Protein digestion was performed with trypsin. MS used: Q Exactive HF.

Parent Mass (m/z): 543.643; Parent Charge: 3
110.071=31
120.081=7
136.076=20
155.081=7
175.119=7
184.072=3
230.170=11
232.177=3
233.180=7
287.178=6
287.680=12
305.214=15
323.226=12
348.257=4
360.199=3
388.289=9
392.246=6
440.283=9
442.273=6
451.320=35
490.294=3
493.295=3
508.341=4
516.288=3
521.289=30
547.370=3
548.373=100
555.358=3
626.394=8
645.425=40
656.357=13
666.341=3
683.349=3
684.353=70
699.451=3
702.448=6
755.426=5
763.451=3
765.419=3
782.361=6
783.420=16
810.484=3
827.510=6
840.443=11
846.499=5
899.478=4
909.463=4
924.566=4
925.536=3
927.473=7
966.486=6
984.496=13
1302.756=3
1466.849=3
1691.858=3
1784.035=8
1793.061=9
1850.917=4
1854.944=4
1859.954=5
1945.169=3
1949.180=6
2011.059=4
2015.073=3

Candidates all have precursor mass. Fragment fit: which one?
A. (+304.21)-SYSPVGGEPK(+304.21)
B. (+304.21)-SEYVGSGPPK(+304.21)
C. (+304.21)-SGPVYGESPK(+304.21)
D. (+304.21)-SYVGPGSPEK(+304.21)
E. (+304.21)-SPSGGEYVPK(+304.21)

Selected: B, (+304.21)-SEYVGSGPPK(+304.21). b and y ions matched to peaks: 3 for A, 12 for B, 3 for C, 2 for D and 3 for E.

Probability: 99%
Interpreted peaks: y2 at 548.37, b3 at 684.35, y3 at 645.43, y1 at 451.32, b2 at 521.29, immonium Y at 136.08, b4 at 783.42, cleaved tag at 305.21, a3 at 656.36, b7 at 984.50, b5 at 840.44, b6 at 927.47, int GP at 155.08, b7-H2O at 966.49, y4 at 702.45, b1 at 392.25, a4 at 755.43, y6 at 846.50, a6 at 899.48, b6-H2O at 909.46, b3-H2O at 666.34, a2 at 493.30